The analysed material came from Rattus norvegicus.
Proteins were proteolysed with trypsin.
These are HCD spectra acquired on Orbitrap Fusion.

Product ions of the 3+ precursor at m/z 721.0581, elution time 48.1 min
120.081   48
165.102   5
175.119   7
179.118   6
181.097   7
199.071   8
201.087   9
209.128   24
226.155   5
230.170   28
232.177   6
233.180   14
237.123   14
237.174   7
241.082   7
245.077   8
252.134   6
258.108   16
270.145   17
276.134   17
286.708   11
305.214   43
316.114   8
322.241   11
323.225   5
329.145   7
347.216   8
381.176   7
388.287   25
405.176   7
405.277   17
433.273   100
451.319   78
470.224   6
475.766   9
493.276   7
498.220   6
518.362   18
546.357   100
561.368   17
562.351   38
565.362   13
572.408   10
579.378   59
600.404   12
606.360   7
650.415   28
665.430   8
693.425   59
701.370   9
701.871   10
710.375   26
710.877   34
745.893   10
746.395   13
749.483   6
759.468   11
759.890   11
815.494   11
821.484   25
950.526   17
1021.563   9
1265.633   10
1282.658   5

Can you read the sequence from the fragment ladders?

With m/z 721.0581 and charge 3+, the precursor has a neutral mass of 2160.152 Da.

y series, read from the C-terminus, beginning at water plus a proton (19.018):
y1 451.319: +432.301 = K(+304.21)
y2 579.378: +128.059 = Q
y3 650.415: +71.037 = A
y4 749.483: +99.068 = V
Delta mass, final y ion to intact peptide (MH+): 1411.68 = unidentified residues

b ladder, read from the N-terminal end, beginning with a proton (1.007):
b1 433.273: +432.266 = Q with the terminal +304.21
b2 546.357: +113.084 = L/I
b3 693.425: +147.068 = F
b4 821.484: +128.059 = Q
b5 950.526: +129.042 = E
b6 1021.563: +71.037 = A
b8 1265.633: +244.070 = maybe D + E, or M(+15.99) + P; order not shown

The complement of y 749.483 lies 147.05 from b 1265.633: M(+15.99)

From these steps alone: (tmtpro)-QLFQEA<gap 244.070>M(ox)VAQK(tmtpro). I and L are not distinguished.

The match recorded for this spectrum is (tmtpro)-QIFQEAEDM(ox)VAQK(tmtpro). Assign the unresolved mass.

- ED: calculated 244.070, observed 244.070
Peptide mass: 2160.138 Da (calculated).

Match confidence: 0.90
Interpreted peaks:
- 120.081: F immonium
- 201.087: int(EA)
- 245.077: int(ED)
- 258.108: int(QE)
- 276.134: int(FQ)
- 305.214: tag ion
- 316.114: int(AED)
- 329.145: int(QEA)
- 405.176: int(FQE)
- 405.277: a1
- 433.273: b1
- 451.319: y1
- 518.362: a2
- 546.357: b2
- 561.368: y2-H2O
- 562.351: y2-NH3
- 579.378: y2
- 650.415: y3
- 665.430: a3
- 693.425: b3
- 749.483: y4
- 821.484: b4
- 950.526: b5
- 1021.563: b6
- 1265.633: b8